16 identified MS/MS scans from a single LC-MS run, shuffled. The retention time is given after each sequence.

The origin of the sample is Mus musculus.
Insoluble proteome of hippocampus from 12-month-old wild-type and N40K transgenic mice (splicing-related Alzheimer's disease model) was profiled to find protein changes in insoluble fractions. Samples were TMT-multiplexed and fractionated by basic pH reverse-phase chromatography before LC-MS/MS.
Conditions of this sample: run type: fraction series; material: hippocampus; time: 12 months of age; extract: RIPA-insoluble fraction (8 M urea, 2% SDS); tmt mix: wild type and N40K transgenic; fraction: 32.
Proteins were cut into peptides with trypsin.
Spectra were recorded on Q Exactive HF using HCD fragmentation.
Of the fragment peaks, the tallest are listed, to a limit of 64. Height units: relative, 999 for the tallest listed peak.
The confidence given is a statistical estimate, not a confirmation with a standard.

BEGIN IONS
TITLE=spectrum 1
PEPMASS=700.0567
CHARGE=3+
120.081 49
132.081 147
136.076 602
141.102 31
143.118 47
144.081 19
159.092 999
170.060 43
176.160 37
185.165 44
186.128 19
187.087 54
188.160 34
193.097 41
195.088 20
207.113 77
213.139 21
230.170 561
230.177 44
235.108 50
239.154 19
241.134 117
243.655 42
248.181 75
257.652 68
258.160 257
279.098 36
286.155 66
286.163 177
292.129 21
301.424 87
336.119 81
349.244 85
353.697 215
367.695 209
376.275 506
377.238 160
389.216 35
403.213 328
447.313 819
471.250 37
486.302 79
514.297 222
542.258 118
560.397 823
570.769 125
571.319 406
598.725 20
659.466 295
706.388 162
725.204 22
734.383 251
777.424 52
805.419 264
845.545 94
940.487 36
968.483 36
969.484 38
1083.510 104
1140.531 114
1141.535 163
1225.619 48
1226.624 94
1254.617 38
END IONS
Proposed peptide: (tmt)-FHGYAYDGIWVIAK(tmt) [firm]
Ions assigned:
120.081 → imm F
136.076 → imm Y
159.092 → imm W
195.088 → int(HG)
207.113 → int(YA-CO)
230.170 → intact tag
235.108 → int(YA)
257.652 → b2++
258.160 → int(WV-CO)
279.098 → int(YD)
286.155 → int(WV)
286.163 → b3++
292.129 → int(GYA)
336.119 → int(YDG)
349.244 → a1
367.695 → b4++
376.275 → y1
377.238 → b1
403.213 → b5++
447.313 → y2
486.302 → a2
514.297 → b2
542.258 → b7++
560.397 → y3
570.769 → b8++
571.319 → b3
659.466 → y4
706.388 → a4
734.383 → b4
777.424 → a5
805.419 → b5
845.545 → y5
940.487 → a6
968.483 → b6
969.484 → b6 M+1
1083.510 → b7
1140.531 → b8
Elution time: 89.7 minutes

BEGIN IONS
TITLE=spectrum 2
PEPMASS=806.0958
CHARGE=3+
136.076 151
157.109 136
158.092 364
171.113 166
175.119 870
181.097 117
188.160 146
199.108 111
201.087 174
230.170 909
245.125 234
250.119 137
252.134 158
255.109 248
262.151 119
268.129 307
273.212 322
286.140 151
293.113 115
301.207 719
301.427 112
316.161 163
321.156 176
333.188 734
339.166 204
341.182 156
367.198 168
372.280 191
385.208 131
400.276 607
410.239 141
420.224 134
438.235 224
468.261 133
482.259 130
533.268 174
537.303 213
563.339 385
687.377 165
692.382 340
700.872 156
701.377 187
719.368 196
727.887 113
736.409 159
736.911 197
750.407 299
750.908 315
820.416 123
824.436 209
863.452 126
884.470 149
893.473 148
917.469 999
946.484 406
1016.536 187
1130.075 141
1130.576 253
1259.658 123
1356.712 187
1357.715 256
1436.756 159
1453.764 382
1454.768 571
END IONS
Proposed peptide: (tmt)-AVYEDRPPGSVVPTSVAEASR [firm]
Ions assigned:
136.076 → imm Y
157.109 → y1-H2O
158.092 → y1-NH3
171.113 → int(VA)
175.119 → y1
181.097 → int(PT-H2O)
199.108 → int(PT)
201.087 → int(AE)
230.170 → intact tag
245.125 → y2-NH3
252.134 → int(PPG)
262.151 → y2
268.129 → int(PTS-H2O)
273.212 → a1
286.140 → int(PTS)
293.113 → int(YE)
301.207 → b1
316.161 → y3-NH3
333.188 → y3
339.166 → int(PPGS)
341.182 → int(PGSV)
372.280 → a2
385.208 → int(VPTS)
400.276 → b2
438.235 → int(PPGSV)
482.259 → b6++
533.268 → y5
537.303 → int(PPGSVV)
563.339 → b3
692.382 → b4
700.872 → b11++
701.377 → b11++ M+1
719.368 → y7
750.407 → b12++
750.908 → b12++ M+1
820.416 → y8
917.469 → y9
946.484 → b6-NH3
1016.536 → y10
1259.658 → y13
1356.712 → y14
1357.715 → y14 M+1
1453.764 → y15
1454.768 → y15 M+1
Elution time: 47.2 minutes

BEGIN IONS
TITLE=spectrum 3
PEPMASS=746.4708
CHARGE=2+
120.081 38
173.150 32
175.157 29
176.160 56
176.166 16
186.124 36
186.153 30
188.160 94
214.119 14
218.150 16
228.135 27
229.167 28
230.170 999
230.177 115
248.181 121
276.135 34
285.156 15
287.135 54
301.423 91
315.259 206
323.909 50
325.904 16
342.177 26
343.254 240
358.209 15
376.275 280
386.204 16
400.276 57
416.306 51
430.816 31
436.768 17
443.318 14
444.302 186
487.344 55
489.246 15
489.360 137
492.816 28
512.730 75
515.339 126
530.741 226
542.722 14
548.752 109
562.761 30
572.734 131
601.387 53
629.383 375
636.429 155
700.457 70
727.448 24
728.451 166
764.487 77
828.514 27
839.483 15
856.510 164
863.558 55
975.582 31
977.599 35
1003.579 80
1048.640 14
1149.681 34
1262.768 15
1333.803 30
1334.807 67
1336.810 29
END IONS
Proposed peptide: (tmt)-LTANVQFIK(tmt) [firm]
Ions assigned:
120.081 → imm F
186.124 → int(NV-CO)
214.119 → int(NV)
228.135 → int(VQ)
230.170 → intact tag
276.135 → int(QF)
285.156 → int(ANV)
287.135 → int(TAN)
315.259 → a1
342.177 → int(NVQ)
343.254 → b1
376.275 → y1
386.204 → int(TANV)
416.306 → a2
444.302 → b2
487.344 → a3
489.246 → int(NVQF)
489.360 → y2
515.339 → b3
601.387 → a4
629.383 → b4
636.429 → y3
700.457 → a5
728.451 → b5
764.487 → y4
828.514 → a6
839.483 → b6-NH3
856.510 → b6
863.558 → y5
975.582 → a7
977.599 → y6
1003.579 → b7
1048.640 → y7
1149.681 → y8
Elution time: 72.6 minutes

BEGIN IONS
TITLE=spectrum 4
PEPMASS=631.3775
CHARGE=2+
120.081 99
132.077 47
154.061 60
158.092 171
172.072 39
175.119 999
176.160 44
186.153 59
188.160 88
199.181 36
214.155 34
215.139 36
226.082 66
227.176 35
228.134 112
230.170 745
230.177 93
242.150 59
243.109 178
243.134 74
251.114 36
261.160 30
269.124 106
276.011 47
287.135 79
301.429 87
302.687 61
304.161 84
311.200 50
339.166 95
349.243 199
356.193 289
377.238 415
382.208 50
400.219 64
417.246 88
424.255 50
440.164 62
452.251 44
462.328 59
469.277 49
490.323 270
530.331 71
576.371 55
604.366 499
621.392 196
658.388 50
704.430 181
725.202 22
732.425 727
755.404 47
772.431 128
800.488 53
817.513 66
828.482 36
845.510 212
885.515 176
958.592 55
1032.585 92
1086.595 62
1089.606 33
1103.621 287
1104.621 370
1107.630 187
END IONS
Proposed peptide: (tmt)-FLNQLLER [firm]
Ions assigned:
120.081 → imm F
158.092 → y1-NH3
175.119 → y1
199.181 → int(LL-CO)
214.155 → int(QL-CO)
215.139 → int(LE-CO)
227.176 → int(LL)
228.134 → int(LN)
230.170 → intact tag
242.150 → int(QL)
243.109 → int(NQ)
243.134 → int(LE)
287.135 → y2-NH3
304.161 → y2
349.243 → a1
356.193 → int(LNQ)
377.238 → b1
400.219 → y3-NH3
417.246 → y3
462.328 → a2
469.277 → int(LNQL)
490.323 → b2
530.331 → y4
576.371 → a3
604.366 → b3
658.388 → y5
704.430 → a4
732.425 → b4
755.404 → y6-NH3
772.431 → y6
817.513 → a5
828.482 → b5-NH3
845.510 → b5
885.515 → y7
958.592 → b6
Elution time: 82.3 minutes

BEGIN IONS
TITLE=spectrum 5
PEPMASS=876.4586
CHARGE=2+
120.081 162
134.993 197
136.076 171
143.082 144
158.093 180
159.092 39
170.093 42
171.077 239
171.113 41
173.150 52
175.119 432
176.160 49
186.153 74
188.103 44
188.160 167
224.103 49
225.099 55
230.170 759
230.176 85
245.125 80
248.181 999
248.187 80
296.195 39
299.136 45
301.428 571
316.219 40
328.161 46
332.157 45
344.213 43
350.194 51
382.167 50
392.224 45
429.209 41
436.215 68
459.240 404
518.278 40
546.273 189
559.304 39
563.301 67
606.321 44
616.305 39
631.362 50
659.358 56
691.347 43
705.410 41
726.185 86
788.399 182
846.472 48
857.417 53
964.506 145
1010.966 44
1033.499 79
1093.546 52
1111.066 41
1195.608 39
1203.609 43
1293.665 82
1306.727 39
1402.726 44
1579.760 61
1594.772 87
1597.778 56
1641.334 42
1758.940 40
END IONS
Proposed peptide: (tmt)-NDSLESTGLGLSSSR [good]
Ions assigned:
158.093 → y1-NH3
175.119 → y1
230.170 → intact tag
245.125 → y2-NH3
316.219 → a1
332.157 → y3-NH3
344.213 → b1
436.215 → y4
459.240 → b2
518.278 → a3
546.273 → b3
606.321 → y6
631.362 → a4
659.358 → b4
788.399 → b5
857.417 → b6-H2O
964.506 → y10
1033.499 → b8
1093.546 → y11
1203.609 → b10
1293.665 → y13
Elution time: 43.5 minutes

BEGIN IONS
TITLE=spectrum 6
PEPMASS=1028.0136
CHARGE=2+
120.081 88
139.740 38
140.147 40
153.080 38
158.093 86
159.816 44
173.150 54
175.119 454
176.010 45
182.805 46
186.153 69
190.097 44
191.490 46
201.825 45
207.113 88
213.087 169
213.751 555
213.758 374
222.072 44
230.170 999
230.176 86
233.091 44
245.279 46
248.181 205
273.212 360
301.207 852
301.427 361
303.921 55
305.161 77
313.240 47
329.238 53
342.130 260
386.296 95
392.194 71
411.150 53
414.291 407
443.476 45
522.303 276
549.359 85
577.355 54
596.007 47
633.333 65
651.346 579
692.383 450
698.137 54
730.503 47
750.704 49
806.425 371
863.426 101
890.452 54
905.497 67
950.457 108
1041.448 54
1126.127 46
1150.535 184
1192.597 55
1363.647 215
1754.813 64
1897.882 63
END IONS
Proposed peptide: (tmt)-ALYDNVAESPDELSFR [firm]
Ions assigned:
120.081 → imm F
158.093 → y1-NH3
175.119 → y1
213.087 → int(PD)
230.170 → intact tag
273.212 → a1
301.207 → b1
305.161 → y2-NH3
342.130 → int(PDE)
386.296 → a2
392.194 → y3-NH3
414.291 → b2
522.303 → y4
549.359 → a3
577.355 → b3
633.333 → y5-H2O
651.346 → y5
692.383 → b4
806.425 → b5
863.426 → y7
905.497 → b6
950.457 → y8
1150.535 → y10
1192.597 → b9
1363.647 → y12
1754.813 → y15
Elution time: 70.8 minutes

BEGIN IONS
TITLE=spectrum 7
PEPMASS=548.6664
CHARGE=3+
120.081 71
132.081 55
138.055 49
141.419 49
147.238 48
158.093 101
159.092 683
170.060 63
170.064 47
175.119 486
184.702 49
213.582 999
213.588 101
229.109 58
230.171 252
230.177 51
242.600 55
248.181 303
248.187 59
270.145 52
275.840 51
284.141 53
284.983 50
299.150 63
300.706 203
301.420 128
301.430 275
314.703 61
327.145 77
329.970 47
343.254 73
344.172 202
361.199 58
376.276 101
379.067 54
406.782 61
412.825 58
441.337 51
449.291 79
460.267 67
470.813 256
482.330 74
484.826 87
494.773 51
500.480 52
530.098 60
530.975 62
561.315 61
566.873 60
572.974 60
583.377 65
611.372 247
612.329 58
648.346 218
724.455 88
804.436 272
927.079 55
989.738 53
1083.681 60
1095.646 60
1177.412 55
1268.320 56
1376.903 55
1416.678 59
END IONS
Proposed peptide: (tmt)-LREIVGVSTVWR [firm]
Ions assigned:
158.093 → y1-NH3
159.092 → imm W
175.119 → y1
230.171 → intact tag
314.703 → b3++
343.254 → b1
344.172 → y2-NH3
361.199 → y2
449.291 → b6++
460.267 → y3
482.330 → b2-NH3
561.315 → y4
611.372 → b3-NH3
648.346 → y5
724.455 → b4-NH3
804.436 → y7
1083.681 → b8
Elution time: 70.4 minutes

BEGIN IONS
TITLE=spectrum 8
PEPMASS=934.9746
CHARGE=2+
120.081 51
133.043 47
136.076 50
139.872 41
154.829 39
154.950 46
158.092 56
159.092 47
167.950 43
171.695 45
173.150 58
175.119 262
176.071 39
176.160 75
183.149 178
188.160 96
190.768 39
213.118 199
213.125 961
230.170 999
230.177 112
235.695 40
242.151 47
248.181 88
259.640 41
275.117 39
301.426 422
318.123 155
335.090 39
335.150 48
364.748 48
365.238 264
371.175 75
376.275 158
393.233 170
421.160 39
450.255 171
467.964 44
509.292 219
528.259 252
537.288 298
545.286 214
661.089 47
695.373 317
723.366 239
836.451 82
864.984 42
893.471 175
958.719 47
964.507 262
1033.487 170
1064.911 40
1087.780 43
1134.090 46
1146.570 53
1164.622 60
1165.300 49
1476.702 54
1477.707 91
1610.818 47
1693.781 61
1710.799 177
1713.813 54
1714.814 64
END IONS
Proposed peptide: (tmt)-YGSWLGAISC(cam)PIC(cam)R [firm]
Ions assigned:
133.043 → imm C(cam)
136.076 → imm Y
158.092 → y1-NH3
159.092 → imm W
175.119 → y1
230.170 → intact tag
242.151 → int(LGA)
318.123 → y2-NH3
335.150 → y2
365.238 → a1
371.175 → int(C(cam)PI)
393.233 → b1
450.255 → b2
509.292 → a3
528.259 → y4-NH3
537.288 → b3
545.286 → y4
695.373 → a4
723.366 → b4
836.451 → b5
893.471 → b6
964.507 → b7
1033.487 → y9
1146.570 → y10
1164.622 → b9
1476.702 → y13
1477.707 → y13 M+1
Elution time: 86.8 minutes

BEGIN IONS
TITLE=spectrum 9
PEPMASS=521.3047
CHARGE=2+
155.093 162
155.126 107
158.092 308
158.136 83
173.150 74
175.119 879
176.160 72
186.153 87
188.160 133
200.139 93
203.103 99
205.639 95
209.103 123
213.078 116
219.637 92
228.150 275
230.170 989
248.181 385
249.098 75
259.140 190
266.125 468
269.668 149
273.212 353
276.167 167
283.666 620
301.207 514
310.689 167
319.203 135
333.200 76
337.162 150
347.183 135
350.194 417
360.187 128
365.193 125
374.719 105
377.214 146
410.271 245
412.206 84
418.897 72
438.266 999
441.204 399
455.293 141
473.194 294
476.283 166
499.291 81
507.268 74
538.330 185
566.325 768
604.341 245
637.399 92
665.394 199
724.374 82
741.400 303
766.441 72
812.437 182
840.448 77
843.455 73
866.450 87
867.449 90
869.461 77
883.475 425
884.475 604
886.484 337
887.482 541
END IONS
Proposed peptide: (tmt)-AHQVTTR [firm]
Ions assigned:
158.092 → y1-NH3
175.119 → y1
203.103 → int(TT)
230.170 → intact tag
259.140 → y2-NH3
266.125 → int(HQ)
273.212 → a1
276.167 → y2
301.207 → b1
333.200 → b4++
360.187 → y3-NH3
365.193 → int(HQV)
374.719 → b5-H2O++
377.214 → y3
410.271 → a2
438.266 → b2
476.283 → y4
538.330 → a3
566.325 → b3
604.341 → y5
637.399 → a4
665.394 → b4
724.374 → y6-NH3
741.400 → y6
766.441 → b5
Elution time: 13.5 minutes

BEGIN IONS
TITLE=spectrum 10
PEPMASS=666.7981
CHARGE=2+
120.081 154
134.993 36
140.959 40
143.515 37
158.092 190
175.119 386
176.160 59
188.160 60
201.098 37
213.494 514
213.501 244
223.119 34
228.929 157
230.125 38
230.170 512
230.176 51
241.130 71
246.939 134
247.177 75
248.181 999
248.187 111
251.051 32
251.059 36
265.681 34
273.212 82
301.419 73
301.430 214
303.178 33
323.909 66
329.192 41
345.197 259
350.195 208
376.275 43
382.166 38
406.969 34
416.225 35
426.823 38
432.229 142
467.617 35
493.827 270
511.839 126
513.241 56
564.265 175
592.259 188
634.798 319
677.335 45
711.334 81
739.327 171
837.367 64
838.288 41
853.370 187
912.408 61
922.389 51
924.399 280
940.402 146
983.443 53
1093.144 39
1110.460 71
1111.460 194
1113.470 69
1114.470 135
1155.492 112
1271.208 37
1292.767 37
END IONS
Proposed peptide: (tmt)-DSC(cam)FNSAM(ox)R [firm]
Ions assigned:
120.081 → imm F
158.092 → y1-NH3
175.119 → y1
230.170 → intact tag
329.192 → y3-CH4SO
345.197 → b1
416.225 → y4-CH4SO
432.229 → b2
564.265 → a3
592.259 → b3
634.798 → parent-CH4SO++
677.335 → y6-CH4SO
711.334 → a4
739.327 → b4
837.367 → y7-CH4SO
853.370 → b5
912.408 → a6
922.389 → b6-H2O
924.399 → y8-CH4SO
940.402 → b6
Elution time: 20.4 minutes

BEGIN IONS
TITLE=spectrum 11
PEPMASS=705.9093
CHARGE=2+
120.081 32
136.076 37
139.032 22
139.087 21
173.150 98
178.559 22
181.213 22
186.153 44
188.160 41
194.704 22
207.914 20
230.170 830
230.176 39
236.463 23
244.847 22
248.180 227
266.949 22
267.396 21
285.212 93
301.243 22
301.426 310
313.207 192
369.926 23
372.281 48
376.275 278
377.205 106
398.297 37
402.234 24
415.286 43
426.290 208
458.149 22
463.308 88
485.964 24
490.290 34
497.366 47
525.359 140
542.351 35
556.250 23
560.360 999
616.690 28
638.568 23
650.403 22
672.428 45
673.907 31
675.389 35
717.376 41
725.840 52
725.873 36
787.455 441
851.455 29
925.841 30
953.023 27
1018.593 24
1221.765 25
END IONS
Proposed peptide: (tmt)-M(ox)LVFDPSK(tmt) [firm]
Ions assigned:
120.081 → imm F
230.170 → intact tag
376.275 → y1
377.205 → b1
426.290 → b2-CH4SO
463.308 → y2
490.290 → b2
525.359 → b3-CH4SO
542.351 → y3-H2O
560.360 → y3
672.428 → b4-CH4SO
673.907 → parent-CH4SO++
675.389 → y4
787.455 → b5-CH4SO
851.455 → b5
Elution time: 56.6 minutes

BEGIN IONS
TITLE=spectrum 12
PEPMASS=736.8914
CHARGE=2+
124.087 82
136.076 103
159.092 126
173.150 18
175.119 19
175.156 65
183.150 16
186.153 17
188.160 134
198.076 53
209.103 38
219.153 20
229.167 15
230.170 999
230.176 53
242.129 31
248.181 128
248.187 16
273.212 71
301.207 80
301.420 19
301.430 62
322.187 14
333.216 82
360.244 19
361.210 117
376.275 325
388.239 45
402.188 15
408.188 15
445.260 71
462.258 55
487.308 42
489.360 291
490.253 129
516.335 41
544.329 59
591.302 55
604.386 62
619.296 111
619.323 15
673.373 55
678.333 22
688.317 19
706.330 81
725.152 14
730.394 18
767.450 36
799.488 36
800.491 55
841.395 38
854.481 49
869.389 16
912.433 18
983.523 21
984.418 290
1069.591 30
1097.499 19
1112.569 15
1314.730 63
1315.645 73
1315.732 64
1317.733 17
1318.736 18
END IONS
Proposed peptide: (tmt)-MEESYDLK(tmt) [firm]
Ions assigned:
136.076 → imm Y
230.170 → intact tag
333.216 → a1
361.210 → b1
376.275 → y1
462.258 → a2
489.360 → y2
490.253 → b2
591.302 → a3
604.386 → y3
619.296 → b3
678.333 → a4
688.317 → b4-H2O
706.330 → b4
767.450 → y4
841.395 → a5
854.481 → y5
869.389 → b5
983.523 → y6
984.418 → b6
1097.499 → b7
1112.569 → y7
Elution time: 43.3 minutes

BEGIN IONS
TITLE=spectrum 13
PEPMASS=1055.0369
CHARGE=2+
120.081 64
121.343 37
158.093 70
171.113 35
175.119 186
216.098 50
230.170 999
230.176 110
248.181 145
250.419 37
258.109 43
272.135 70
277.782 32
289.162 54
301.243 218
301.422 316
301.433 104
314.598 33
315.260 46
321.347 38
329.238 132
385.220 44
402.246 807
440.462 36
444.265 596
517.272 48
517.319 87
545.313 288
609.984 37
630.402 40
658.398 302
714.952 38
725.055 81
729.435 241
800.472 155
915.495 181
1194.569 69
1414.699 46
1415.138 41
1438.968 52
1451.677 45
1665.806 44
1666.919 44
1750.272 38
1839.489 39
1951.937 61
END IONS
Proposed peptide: (tmt)-VDTIAADESFSQVDLGGR [firm]
Ions assigned:
120.081 → imm F
158.093 → y1-NH3
171.113 → int(LG)
175.119 → y1
216.098 → int(SQ)
230.170 → intact tag
258.109 → int(AAD)
272.135 → y3-NH3
289.162 → y3
301.243 → a1
329.238 → b1
385.220 → y4-NH3
402.246 → y4
444.265 → b2
517.272 → y5
517.319 → a3
545.313 → b3
630.402 → a4
658.398 → b4
729.435 → b5
800.472 → b6
915.495 → b7
1194.569 → y11
1451.677 → y14
1665.806 → y16
Elution time: 71.1 minutes

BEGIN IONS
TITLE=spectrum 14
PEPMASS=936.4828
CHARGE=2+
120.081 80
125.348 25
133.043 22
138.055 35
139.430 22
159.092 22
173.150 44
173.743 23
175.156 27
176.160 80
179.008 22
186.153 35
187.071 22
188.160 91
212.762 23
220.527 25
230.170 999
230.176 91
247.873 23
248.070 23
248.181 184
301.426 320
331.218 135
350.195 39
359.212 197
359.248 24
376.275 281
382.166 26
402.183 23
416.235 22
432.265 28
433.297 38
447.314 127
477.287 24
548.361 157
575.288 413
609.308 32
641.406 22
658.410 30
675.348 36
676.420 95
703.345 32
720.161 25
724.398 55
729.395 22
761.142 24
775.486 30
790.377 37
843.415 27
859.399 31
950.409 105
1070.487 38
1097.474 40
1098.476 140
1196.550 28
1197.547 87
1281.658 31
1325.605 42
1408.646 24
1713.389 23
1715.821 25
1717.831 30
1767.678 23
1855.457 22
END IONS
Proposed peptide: (tmt)-ETDQSC(cam)FVQTAK(tmt) [firm]
Ions assigned:
120.081 → imm F
133.043 → imm C(cam)
230.170 → intact tag
331.218 → a1
359.212 → b1
359.248 → y1-NH3
376.275 → y1
432.265 → a2
447.314 → y2
548.361 → y3
575.288 → b3
658.410 → y4-H2O
675.348 → a4
676.420 → y4
703.345 → b4
775.486 → y5
790.377 → b5
950.409 → b6
1097.474 → b7
1196.550 → b8
Elution time: 36.6 minutes

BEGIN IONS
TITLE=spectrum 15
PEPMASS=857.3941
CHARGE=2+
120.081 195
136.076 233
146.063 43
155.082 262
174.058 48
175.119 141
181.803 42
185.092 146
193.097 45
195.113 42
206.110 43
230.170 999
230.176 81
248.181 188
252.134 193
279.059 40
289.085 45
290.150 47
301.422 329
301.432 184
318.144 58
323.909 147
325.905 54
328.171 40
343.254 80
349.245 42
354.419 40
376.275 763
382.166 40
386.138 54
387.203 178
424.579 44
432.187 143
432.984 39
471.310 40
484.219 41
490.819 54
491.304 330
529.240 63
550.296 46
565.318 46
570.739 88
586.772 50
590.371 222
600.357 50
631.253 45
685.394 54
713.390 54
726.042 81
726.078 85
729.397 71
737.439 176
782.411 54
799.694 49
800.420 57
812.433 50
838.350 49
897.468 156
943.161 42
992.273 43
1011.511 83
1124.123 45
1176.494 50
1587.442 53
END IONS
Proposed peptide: (ac)-MDPPGYNC(cam)FVDK(tmt) [firm]
Ions assigned:
120.081 → imm F
136.076 → imm Y
146.063 → a1
174.058 → b1
230.170 → intact tag
252.134 → int(PPG)
289.085 → b2
318.144 → int(PGY)
376.275 → y1
386.138 → b3
432.187 → int(PGYN)
491.304 → y2
529.240 → int(PPGYN)
590.371 → y3
737.439 → y4
897.468 → y5
1011.511 → y6
Elution time: 71.2 minutes

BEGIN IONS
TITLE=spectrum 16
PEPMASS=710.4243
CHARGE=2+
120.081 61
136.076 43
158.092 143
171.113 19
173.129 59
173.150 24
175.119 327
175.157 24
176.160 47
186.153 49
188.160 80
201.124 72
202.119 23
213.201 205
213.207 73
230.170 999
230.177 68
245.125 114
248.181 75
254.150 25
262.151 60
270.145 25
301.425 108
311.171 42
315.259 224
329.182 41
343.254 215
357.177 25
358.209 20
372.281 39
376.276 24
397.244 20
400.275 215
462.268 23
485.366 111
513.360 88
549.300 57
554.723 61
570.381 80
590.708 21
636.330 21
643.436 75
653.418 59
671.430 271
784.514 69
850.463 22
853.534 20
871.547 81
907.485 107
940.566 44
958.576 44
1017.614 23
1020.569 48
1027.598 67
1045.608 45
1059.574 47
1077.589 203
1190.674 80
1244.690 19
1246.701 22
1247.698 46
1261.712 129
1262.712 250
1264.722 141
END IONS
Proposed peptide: (tmt)-LGLGTLSSSLSR [firm]
Ions assigned:
158.092 → y1-NH3
171.113 → int(GL)
173.129 → int(LS-CO)
175.119 → y1
201.124 → int(LS)
230.170 → intact tag
245.125 → y2-NH3
262.151 → y2
315.259 → a1
329.182 → int(GLGT)
343.254 → b1
358.209 → y3-NH3
372.281 → a2
400.275 → b2
462.268 → y4
485.366 → a3
513.360 → b3
549.300 → y5
570.381 → b4
636.330 → y6
643.436 → a5
653.418 → b5-H2O
671.430 → b5
784.514 → b6
850.463 → y8
853.534 → b7-H2O
871.547 → b7
907.485 → y9
940.566 → b8-H2O
958.576 → b8
1017.614 → a9
1020.569 → y10
1027.598 → b9-H2O
1045.608 → b9
1059.574 → y11-H2O
1077.589 → y11
Elution time: 68.6 minutes